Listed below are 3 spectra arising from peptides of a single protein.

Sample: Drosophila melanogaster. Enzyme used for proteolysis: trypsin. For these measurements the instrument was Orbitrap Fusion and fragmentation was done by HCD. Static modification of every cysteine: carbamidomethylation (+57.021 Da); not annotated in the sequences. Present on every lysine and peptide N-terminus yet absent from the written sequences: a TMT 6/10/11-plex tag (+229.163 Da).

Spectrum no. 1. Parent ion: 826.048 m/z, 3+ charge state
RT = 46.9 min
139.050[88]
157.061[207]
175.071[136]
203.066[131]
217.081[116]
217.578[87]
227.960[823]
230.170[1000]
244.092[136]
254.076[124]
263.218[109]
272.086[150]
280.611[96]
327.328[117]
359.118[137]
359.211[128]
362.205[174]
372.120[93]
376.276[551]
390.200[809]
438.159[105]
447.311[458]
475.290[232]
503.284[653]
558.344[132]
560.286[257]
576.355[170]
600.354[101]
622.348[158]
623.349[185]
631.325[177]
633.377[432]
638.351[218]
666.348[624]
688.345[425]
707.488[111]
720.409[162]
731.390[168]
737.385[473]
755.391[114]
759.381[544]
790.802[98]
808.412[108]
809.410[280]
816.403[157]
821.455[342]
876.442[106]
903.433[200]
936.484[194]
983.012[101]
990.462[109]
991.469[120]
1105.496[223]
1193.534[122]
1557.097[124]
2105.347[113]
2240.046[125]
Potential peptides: {"ESNAGAGSSDSSSSSDTSGEAK": 0.99}
Assigned peaks: 230.170 is tag ion, 376.276 is y1, 759.381 is b6, 447.311 is y2, 633.377 is y4, 688.345 is b5, 821.455 is y6, 560.286 is b3, 1105.496 is b10, 903.433 is b8, 936.484 is y7, 631.325 is b4, 576.355 is y3, 731.390 is a6, 720.409 is y5, 816.403 is b7, 558.344 is y3-H2O, 359.211 is b1, 991.469 is b9 isotope, 990.462 is b9

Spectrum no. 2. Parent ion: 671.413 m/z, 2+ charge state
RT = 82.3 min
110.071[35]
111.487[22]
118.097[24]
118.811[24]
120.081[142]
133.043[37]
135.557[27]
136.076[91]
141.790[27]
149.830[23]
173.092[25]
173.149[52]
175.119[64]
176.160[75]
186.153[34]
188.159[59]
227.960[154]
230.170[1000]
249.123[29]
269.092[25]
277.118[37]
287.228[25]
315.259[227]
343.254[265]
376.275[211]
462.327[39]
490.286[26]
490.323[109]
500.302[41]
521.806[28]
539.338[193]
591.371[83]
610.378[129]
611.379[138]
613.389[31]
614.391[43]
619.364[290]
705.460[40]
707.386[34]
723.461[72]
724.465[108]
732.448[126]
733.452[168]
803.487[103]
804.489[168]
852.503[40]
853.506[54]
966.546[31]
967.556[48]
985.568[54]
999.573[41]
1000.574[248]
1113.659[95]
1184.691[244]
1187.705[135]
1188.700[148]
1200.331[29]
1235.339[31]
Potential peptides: {"LFELAYK": 0.99}
Assigned peaks: 230.170 is tag ion, 619.364 is b3, 343.254 is b1, 315.259 is a1, 376.275 is y1, 539.338 is y2, 120.081 is immonium F, 610.378 is y3, 732.448 is b4, 490.323 is b2, 803.487 is b5, 136.076 is immonium Y, 591.371 is a3, 723.461 is y4, 999.573 is y6, 852.503 is y5, 462.327 is a2, 966.546 is b6

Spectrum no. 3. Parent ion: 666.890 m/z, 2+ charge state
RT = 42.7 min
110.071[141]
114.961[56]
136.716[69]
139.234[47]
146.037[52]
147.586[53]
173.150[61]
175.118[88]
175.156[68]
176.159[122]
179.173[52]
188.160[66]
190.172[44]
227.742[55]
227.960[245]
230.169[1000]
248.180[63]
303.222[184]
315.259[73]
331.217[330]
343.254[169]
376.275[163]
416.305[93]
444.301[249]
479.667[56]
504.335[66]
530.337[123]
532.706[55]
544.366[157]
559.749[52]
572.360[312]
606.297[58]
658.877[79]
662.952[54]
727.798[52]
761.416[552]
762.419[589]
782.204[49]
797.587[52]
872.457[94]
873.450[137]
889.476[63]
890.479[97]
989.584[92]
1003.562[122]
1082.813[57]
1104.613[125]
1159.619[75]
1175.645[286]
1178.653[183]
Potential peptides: {"TIQPCQK": 0.90}
Assigned peaks: 230.169 is tag ion, 761.416 is y4, 331.217 is b1, 572.360 is b3, 444.301 is b2, 303.222 is a1, 376.275 is y1, 544.366 is a3, 416.305 is a2, 504.335 is y2, 889.476 is y5

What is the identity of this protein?
Heat shock 70 kDa protein cognate 5 (Hsc70-5, P29845).

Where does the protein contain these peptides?
TIQPCQK (362-368), LFELAYK (647-653), ESNAGAGSSDSSSSSDTSGEAK (660-681).

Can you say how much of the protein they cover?
36 of 686 amino acid residues (5%).